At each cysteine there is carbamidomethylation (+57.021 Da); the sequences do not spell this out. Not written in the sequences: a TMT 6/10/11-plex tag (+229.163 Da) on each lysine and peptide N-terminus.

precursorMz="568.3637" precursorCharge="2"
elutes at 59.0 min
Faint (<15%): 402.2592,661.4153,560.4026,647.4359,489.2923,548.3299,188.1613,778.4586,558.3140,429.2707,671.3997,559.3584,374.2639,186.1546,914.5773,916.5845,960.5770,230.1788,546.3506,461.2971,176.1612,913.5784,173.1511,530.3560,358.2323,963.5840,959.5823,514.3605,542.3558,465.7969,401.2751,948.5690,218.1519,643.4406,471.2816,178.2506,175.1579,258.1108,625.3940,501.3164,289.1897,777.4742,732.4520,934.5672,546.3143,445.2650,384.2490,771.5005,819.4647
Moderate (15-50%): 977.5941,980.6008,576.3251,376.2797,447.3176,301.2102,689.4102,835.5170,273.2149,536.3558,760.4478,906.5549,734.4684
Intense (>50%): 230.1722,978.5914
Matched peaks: y1+ at 376.2797, y2+ at 447.3176, y3+ at 560.4026, y4+ at 647.4359, y5+ at 734.4684, y6+ at 835.5170, b1+ at 301.2102, b2+ at 402.2592, b3+ at 489.2923, b4+ at 576.3251, b5+ at 689.4102, b6+ at 760.4478, b2-H2O+ at 384.2490, b3-H2O+ at 471.2816, b4-H2O+ at 558.3140, b5-H2O+ at 671.3997, a1+ at 273.2149, a2+ at 374.2639, a3+ at 461.2971, a4+ at 548.3299, a5+ at 661.4153, a6+ at 732.4520, prec-H2O++ at 559.3584, tag ion at 230.1722
Call: ATSSLAK
Conf.: firm, 99%
Lower-ranked matches: n/a
Mods: only the fixed ones
Chemical formula: C44[13C]8H92N10[15N]2O15
Calculated mass: 1134.7014 Da
Explained intensity: 59%
Bond coverage: 6 of 6
Protein: aspartate kinase (Dhaf_3243, B8G1K9)
Taxon: Desulfitobacterium hafniense
Observed mass: 1134.713 Da
Residues whose order the peaks leave open: none

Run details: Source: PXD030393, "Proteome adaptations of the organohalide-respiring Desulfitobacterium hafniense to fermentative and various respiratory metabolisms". The sample analysed here came from Desulfitobacterium hafniense DCB-2. Proteolysis: trypsin. Run on Orbitrap Fusion Lumos, fragmented with HCD.